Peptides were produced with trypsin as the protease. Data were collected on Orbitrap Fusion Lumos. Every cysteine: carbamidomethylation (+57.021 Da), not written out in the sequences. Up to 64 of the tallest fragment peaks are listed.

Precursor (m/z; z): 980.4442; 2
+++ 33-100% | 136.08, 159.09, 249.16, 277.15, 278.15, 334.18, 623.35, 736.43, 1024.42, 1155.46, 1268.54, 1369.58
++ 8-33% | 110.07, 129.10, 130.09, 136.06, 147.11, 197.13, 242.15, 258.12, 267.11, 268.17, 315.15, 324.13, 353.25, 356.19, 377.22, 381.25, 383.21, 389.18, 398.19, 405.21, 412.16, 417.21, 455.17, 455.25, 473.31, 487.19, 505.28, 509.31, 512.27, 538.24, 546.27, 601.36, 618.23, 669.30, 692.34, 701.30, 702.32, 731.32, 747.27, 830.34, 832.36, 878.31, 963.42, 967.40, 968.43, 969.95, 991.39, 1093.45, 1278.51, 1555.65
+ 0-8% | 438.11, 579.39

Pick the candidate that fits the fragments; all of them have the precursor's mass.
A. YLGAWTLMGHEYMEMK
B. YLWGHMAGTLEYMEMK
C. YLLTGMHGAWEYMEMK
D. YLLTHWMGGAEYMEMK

Option A, YLGAWTLMGHEYMEMK. b and y ions with a match: 14 for A, 6 for B, 6 for C and 6 for D.

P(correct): 99%
Peak labels: 110.07 -> immonium H, 129.10 -> y1-H2O+, 130.09 -> y1-NH3+, 136.08 -> immonium Y, 147.11 -> y1+, 159.09 -> immonium W, 242.15 -> int LGA, 249.16 -> a2+, 258.12 -> int AW, 267.11 -> int HE, 277.15 -> b2+, 278.15 -> y2+, 315.15 -> int GAW, 324.13 -> int GHE, 334.18 -> b3+, 377.22 -> a4+, 389.18 -> y3-H2O+, 405.21 -> b4+, 455.17 -> int MGHE, 487.19 -> int GHEY, 538.24 -> y4+, 692.34 -> b6+, 701.30 -> y5+, 830.34 -> y6+, 967.40 -> y7+, 1024.42 -> y8+, 1155.46 -> y9+, 1268.54 -> y10+, 1369.58 -> y11+